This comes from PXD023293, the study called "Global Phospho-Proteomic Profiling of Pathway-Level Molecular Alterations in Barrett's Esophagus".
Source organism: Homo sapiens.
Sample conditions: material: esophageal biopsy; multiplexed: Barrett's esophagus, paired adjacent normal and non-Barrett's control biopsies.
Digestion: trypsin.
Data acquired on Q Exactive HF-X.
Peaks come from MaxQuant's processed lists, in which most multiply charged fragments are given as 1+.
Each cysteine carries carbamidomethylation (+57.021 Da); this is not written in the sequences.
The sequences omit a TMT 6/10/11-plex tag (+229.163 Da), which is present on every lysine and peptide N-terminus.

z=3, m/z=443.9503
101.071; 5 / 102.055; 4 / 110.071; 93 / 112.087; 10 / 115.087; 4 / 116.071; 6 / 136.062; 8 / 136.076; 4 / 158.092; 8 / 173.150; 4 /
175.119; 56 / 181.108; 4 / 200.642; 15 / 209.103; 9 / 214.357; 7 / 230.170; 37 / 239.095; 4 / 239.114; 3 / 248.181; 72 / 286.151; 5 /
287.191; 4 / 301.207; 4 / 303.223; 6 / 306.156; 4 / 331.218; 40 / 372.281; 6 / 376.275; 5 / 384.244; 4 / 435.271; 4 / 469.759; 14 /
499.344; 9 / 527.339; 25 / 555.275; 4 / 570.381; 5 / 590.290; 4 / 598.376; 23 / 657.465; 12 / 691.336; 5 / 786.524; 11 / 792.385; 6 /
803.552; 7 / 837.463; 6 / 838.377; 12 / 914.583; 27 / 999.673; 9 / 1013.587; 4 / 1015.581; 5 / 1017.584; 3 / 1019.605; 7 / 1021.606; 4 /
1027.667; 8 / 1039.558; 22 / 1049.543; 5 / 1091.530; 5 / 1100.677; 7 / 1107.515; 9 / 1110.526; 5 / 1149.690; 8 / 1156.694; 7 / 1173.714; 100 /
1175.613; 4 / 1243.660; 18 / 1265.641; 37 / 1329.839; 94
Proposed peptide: AKQQIQR
Match probability: 80%
Other candidates: AKQQLQR, 10%
The I/L forms fit the peaks equally well.
Neutral mass: 1328.829 Da
Annotated peaks (top candidate):
101.071; 5 [Q immonium] / 102.055; 4 [none] / 110.071; 93 [none] / 112.087; 10 [R-NH3 immonium] / 115.087; 4 [none] / 116.071; 6 [none] / 136.062; 8 [none] / 136.076; 4 [none] / 158.092; 8 [y1-NH3+] / 173.150; 4 [none] /
175.119; 56 [y1+] / 181.108; 4 [none] / 200.642; 15 [none] / 209.103; 9 [none] / 214.357; 7 [none] / 230.170; 37 [tag ion] / 239.095; 4 [none] / 239.114; 3 [none] / 248.181; 72 [none] / 286.151; 5 [y2-NH3+] /
287.191; 4 [none] / 301.207; 4 [b1+] / 303.223; 6 [none] / 306.156; 4 [none] / 331.218; 40 [none] / 372.281; 6 [none] / 376.275; 5 [none] / 384.244; 4 [none] / 435.271; 4 [none] / 469.759; 14 [none] /
499.344; 9 [none] / 527.339; 25 [none] / 555.275; 4 [none] / 570.381; 5 [none] / 590.290; 4 [none] / 598.376; 23 [none] / 657.465; 12 [none] / 691.336; 5 [none] / 786.524; 11 [b3+] / 792.385; 6 [none] /
803.552; 7 [none] / 837.463; 6 [none] / 838.377; 12 [none] / 914.583; 27 [b4+] / 999.673; 9 [a5+] / 1013.587; 4 [none] / 1015.581; 5 [none] / 1017.584; 3 [none] / 1019.605; 7 [none] / 1021.606; 4 [none] /
1027.667; 8 [b5+] / 1039.558; 22 [none] / 1049.543; 5 [none] / 1091.530; 5 [none] / 1100.677; 7 [none] / 1107.515; 9 [none] / 1110.526; 5 [none] / 1149.690; 8 [none] / 1156.694; 7 [none] / 1173.714; 100 [none] /
1175.613; 4 [none] / 1243.660; 18 [none] / 1265.641; 37 [none] / 1329.839; 94 [prec+]